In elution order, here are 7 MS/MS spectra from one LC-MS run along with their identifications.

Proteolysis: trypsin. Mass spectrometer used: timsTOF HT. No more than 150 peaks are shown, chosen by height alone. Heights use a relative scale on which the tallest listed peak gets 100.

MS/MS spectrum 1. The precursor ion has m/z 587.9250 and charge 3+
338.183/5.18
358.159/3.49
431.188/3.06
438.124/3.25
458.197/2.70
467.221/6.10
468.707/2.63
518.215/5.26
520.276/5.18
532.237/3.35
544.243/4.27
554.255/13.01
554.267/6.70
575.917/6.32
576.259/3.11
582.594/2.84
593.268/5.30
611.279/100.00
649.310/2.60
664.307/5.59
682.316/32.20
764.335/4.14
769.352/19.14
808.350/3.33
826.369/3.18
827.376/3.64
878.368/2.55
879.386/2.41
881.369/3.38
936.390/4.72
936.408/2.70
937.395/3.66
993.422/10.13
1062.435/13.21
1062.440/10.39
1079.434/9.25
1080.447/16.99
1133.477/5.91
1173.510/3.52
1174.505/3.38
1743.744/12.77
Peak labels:
ion	m/z
y2	338.18
int VEE	358.16
b7-H2O++	431.19
y3	467.22
b8++	468.71
b4	520.28
y4	554.26
y5-H2O	593.27
y5	611.28
b5	649.31
y6-H2O	664.31
y6	682.32
b6	764.34
y7	769.35
y8-H2O	808.35
y8	826.37
b7	879.39
b8	936.39
b8 isotope	937.40
b9	993.42
b10-H2O	1062.44
b10	1080.45
b11-H2O	1133.48
Interpretation: YKVEEDDGGSAGSEYR (prob. 99%)
Molecular formula: C73H108N20O31

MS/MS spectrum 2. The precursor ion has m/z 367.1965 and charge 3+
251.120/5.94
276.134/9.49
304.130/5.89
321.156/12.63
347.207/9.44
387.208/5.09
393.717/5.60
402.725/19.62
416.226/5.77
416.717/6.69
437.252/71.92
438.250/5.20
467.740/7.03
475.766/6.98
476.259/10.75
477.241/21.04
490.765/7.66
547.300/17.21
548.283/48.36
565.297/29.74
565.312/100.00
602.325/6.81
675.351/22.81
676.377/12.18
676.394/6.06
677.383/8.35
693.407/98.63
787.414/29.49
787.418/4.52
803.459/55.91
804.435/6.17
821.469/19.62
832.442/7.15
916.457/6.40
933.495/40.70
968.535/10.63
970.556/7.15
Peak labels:
ion	m/z
a2	251.12
int FQ	276.13
y2-NH3	321.16
y5++	347.21
y6-NH3++	402.73
y3	437.25
y7-NH3++	476.26
y4-H2O	547.30
y4-NH3	548.28
y4	565.31
y5-NH3	676.38
y5-NH3 isotope	677.38
y5	693.41
y6-NH3	804.44
y6	821.47
y7	968.54
Interpretation: MFQKQVYR (prob. 99%)
Molecular formula: C50H78N14O12S

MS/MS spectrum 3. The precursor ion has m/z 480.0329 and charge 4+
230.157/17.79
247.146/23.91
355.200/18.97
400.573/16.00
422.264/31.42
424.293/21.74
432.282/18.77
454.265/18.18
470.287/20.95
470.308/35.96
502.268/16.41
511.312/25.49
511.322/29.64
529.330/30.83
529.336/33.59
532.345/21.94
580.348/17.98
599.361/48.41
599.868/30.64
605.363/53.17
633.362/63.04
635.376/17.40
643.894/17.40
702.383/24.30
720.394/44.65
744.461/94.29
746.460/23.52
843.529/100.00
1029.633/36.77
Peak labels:
ion	m/z
int PASV	355.20
y8++	422.26
y4	432.28
int PASVV	454.27
y5-H2O	511.32
y5	529.34
y12++	599.36
y12++ isotope	599.87
a5	605.36
b5	633.36
b6-H2O	702.38
b6	720.39
y7	744.46
y8	843.53
y10	1029.63
Interpretation: KVEIYSPASVVSKPLATK (prob. 90%)
Molecular formula: C88H149N21O26

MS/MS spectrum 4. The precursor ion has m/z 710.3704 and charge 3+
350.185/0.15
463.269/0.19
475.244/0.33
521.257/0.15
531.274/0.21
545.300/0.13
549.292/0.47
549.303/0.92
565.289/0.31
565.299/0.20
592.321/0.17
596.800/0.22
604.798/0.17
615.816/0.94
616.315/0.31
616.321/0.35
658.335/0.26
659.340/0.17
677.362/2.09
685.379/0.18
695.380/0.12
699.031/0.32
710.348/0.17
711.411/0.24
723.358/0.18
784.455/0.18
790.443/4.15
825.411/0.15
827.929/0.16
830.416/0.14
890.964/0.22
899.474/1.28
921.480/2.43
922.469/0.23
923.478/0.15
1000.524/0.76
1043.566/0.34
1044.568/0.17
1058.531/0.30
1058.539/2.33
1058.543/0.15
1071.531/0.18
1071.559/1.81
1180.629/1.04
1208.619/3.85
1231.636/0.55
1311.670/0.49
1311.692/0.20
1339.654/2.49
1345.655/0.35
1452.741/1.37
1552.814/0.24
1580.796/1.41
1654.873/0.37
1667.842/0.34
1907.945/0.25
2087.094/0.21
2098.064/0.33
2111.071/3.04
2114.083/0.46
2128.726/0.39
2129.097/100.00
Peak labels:
ion	m/z
b4	475.24
y9-NH3++	521.26
y5	549.30
y10++	565.29
y11++	615.82
y11++ isotope	616.32
y11++ isotope	616.32
y6	677.36
b6	685.38
b7	784.46
y7	790.44
b15-H2O++	825.41
y15++	827.93
b16++	890.96
b8	899.47
y8	921.48
b9	1000.52
a10	1043.57
a10 isotope	1044.57
y9	1058.54
b10	1071.56
a11	1180.63
b11	1208.62
a12	1311.67
b12	1339.65
y12	1345.66
b13	1452.74
a14	1552.81
b14	1580.80
y15	1654.87
b15	1667.84
precursor	2129.10
Interpretation: GFNRPLVDTAHMLQSISSR (prob. 90%)
Molecular formula: C91H149N29O28S

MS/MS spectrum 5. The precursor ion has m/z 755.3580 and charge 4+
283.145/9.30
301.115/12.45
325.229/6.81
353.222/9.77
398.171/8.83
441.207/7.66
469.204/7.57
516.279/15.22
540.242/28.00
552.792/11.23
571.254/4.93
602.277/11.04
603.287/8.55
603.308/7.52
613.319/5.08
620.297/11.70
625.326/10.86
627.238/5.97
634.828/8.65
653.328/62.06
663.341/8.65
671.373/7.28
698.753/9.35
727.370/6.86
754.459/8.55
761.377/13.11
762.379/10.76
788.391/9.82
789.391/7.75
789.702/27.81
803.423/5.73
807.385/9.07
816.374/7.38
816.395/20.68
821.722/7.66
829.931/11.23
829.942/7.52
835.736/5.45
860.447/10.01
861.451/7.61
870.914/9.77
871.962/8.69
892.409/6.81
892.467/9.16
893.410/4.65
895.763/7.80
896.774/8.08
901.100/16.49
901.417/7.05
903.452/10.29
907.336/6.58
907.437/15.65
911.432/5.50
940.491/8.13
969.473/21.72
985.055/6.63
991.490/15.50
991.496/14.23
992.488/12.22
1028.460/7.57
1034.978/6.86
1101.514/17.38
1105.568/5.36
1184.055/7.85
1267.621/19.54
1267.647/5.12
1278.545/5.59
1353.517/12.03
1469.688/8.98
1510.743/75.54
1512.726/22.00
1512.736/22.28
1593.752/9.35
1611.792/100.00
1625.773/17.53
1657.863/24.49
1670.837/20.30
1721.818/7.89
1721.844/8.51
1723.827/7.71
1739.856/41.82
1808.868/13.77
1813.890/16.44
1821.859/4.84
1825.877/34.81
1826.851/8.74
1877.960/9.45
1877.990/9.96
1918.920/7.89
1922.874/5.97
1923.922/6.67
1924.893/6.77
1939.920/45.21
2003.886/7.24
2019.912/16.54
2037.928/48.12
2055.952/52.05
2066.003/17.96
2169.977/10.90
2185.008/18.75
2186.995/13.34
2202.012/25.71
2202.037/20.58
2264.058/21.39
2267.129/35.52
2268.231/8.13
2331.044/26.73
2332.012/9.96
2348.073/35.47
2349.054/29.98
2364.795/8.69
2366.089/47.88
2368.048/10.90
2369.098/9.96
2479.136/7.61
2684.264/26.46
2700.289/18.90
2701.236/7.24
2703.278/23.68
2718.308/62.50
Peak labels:
ion	m/z
b4	301.12
int PAAI	353.22
b5	398.17
b6	469.20
b7	540.24
y10++	552.79
y11-H2O++	625.33
b8	653.33
y6-NH3	671.37
y12++	727.37
y7	803.42
b9	816.40
y9	991.49
y9 isotope	992.49
y18++	1028.46
y11	1267.62
b24-H2O++	1278.55
y13	1510.74
y14-H2O	1593.75
y14	1611.79
y15-H2O	1721.84
y15	1739.86
y16-H2O	1808.87
y16	1826.85
y17-NH3	1923.92
y18-H2O	2037.93
y18	2055.95
y19-H2O	2185.01
b22	2331.04
y20-H2O	2348.07
y20	2366.09
y21	2479.14
y24-H2O	2700.29
y24-NH3	2701.24
y24	2718.31
Interpretation: GGGEPAAIYFDNSQTGWYLGMDKDGQLK (prob. 99%)
Molecular formula: C134H196N34O44S

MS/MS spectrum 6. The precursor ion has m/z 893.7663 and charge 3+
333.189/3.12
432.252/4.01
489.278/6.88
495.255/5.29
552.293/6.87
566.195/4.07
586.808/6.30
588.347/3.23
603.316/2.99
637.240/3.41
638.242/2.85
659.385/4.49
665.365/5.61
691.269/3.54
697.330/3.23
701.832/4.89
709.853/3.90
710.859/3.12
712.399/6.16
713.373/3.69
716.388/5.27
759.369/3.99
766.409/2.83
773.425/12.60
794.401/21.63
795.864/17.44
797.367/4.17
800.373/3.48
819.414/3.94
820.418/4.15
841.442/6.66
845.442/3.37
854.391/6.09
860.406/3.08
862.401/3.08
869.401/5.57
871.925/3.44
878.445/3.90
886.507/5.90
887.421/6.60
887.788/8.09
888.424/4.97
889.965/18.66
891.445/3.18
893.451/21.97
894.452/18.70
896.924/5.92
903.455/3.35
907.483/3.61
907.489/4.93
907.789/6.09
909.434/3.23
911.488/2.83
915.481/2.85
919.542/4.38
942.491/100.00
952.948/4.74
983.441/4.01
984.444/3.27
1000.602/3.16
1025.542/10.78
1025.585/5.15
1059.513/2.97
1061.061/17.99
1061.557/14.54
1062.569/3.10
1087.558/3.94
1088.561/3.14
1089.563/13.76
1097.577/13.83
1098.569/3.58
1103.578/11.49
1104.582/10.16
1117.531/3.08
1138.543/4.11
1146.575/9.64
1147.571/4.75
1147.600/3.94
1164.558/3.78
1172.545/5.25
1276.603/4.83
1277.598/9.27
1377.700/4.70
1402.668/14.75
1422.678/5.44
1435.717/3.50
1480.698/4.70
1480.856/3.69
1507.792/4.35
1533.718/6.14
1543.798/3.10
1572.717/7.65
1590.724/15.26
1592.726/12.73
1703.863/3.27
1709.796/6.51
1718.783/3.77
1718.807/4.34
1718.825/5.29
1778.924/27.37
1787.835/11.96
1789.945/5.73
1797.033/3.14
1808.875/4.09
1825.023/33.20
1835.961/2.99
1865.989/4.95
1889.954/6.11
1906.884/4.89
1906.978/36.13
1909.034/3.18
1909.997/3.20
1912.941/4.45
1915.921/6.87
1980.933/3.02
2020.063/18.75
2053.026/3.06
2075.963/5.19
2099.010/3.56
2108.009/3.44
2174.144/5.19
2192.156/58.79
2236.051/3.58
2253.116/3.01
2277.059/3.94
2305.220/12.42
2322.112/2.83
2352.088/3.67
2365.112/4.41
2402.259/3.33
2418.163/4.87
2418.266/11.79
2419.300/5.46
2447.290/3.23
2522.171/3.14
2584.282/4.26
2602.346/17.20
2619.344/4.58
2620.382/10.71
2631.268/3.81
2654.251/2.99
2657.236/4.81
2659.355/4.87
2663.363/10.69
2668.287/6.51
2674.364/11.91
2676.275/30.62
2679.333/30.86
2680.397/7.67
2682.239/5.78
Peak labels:
ion	m/z
y5	603.32
b7	712.40
y6	716.39
y7	845.44
y15-H2O++	854.39
y8	942.49
b10	1025.54
y9	1089.56
y10	1146.58
y10 isotope	1147.57
y11	1277.60
b13	1402.67
b14	1533.72
b15-H2O	1572.72
b15	1590.72
y21	2352.09
b22	2418.16
Interpretation: TLLNAAQQNAFDDMGFPELQNVDK (prob. 90%)
Molecular formula: C116H179N31O40S

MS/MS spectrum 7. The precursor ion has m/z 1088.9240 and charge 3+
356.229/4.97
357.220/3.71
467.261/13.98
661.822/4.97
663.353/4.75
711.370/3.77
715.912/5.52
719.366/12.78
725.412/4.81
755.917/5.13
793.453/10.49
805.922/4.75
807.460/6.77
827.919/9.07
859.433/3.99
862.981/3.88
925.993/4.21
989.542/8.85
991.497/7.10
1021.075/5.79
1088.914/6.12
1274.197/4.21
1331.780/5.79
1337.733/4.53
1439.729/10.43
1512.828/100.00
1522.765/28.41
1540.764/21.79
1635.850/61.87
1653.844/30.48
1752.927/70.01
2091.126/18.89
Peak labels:
ion	m/z
int PQLQ	467.26
b8	719.37
b10-H2O	859.43
y16++	862.98
y9	989.54
b11	991.50
precursor+++	1088.91
y26++	1337.73
b15	1439.73
y14	1512.83
b16-H2O	1522.77
b16	1540.76
b17-H2O	1635.85
b17	1653.84
b18	1752.93
b21	2091.13
Interpretation: VTYGVAAGSANAYTLTLVPQLQGGLVDGM(+15.99)ILR (prob. 90%)
Molecular formula: C145H238N38O45S